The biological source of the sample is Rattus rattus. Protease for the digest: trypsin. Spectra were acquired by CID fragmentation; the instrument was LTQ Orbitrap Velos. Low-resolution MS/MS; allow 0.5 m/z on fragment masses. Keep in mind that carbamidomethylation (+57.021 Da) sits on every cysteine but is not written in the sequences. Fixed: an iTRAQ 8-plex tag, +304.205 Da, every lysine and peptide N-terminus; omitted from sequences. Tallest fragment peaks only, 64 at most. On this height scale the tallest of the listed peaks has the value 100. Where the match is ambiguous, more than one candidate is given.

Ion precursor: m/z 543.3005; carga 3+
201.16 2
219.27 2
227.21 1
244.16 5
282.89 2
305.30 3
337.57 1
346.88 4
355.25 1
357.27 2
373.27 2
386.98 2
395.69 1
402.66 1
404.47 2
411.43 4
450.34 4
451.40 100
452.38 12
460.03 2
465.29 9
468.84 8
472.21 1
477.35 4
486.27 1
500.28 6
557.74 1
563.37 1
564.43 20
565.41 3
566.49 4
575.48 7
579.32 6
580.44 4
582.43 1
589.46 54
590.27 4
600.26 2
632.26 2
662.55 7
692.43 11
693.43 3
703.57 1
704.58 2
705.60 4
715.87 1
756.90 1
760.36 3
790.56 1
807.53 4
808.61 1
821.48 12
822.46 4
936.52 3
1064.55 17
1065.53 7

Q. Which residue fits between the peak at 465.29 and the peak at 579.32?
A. The spacing comes out at 114.03. That corresponds to asparagine (N), residue mass 114.04.

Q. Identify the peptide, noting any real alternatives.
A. CNLEDQIK
Chance of being right: 0.99

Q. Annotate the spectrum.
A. y1 451.40, b7(2+) 589.46, y2 564.43, b6 1064.55, b4 821.48, y1 iso1 452.38, b3 or y3 692.43, b1 465.29, y5(2+) or b5(2+) 468.84, b6 iso1 1065.53, b2 579.32, b4 iso1 822.46, y4 807.53, b4(2+) 411.43, y2 iso1 565.41, y4(2+) 404.47, y4 iso1 808.61